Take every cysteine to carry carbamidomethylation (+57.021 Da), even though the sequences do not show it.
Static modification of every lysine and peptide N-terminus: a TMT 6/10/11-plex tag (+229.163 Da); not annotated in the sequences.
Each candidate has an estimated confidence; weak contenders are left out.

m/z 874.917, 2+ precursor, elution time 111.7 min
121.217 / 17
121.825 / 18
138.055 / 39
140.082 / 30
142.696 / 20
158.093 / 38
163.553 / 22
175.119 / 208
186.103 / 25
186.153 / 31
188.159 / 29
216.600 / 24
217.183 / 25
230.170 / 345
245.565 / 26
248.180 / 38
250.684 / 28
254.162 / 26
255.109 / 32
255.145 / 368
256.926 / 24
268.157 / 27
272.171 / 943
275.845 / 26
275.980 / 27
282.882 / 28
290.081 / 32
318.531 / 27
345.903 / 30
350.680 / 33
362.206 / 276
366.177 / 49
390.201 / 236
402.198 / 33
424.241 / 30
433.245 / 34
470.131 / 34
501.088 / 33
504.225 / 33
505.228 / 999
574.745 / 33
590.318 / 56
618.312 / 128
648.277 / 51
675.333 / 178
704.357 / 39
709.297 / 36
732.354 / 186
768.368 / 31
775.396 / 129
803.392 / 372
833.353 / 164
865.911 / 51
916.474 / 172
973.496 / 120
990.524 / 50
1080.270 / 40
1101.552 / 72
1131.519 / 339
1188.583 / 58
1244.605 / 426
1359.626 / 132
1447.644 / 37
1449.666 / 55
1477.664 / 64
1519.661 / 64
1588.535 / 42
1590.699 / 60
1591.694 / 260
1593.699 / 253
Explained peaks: 175.119 y1 +R | 272.171 y2 +P | 648.277 y5 +SCE | 833.353 y7 +GQ | 1131.519 y11 | 1244.605 y12 +I | 1359.626 y13 +D | 390.201 b1 +C | 505.228 b2 +D | 618.312 b3 +I | 675.333 b4 +G | 732.354 b5 +G | 803.392 b6 +A | 916.474 b7 +L | 973.496 b8 +G | 1101.552 b9 +Q | 1188.583 b10 +S | 1477.664 b12 +CE | 158.093 y1-NH3 | 254.162 y2-H2O | 255.145 y2-NH3 | 362.206 a1 | 590.318 a3 | 704.357 a5 | 775.396 a6 | 1449.666 a12 | 865.911 precursor-H2O²⁺ | 290.081 int CE | 230.170 whole tag
Top candidate: CDIGGALGQSCEPR
Conf.: very strong
Modified residues: only the fixed ones; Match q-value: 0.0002; From protein: Laminin subunit alpha-5 (LAMA5, O15230); Location: 831-844; Species: Homo sapiens; Measured neutral mass: 1747.819 Da; Order taken from the database: C11-E12

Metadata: Organism(s): Homo sapiens. Recorded for this sample: material: lung tissue; clinical group: never-smoker lung adenocarcinoma without EGFR or ALK alteration; extract: tryptic peptides, high-pH reversed-phase fraction, global proteome; fraction: 4. Proteins were subjected to digestion with trypsin. Instrument and fragmentation method: Q Exactive, HCD.